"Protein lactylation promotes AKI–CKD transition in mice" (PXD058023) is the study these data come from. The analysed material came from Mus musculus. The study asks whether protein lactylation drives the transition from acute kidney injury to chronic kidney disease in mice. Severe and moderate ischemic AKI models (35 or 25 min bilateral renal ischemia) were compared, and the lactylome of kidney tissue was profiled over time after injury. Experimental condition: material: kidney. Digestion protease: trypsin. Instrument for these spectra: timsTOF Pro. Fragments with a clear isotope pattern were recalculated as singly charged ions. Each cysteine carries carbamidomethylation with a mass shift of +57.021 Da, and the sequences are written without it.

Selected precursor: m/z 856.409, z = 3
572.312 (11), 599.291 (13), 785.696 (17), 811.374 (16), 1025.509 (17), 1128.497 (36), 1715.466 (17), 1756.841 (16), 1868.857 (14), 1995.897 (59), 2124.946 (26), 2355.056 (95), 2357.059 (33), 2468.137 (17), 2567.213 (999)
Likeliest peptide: VLVMEGAGHPCYLDK[hydroxyisobutyryl]PDEWHK (confidence 0.40)
Observed mass: 2566.205 Da
What each peak is: 599.291: y4, 811.374: y6, 1025.509: y7, 1995.897: y16, 2124.946: y17, 1128.497: y18^2, 2355.056: y19, 785.696: y19^3, 2468.137: y20, 572.312: b5, 1756.841: b15, 2567.213: precursor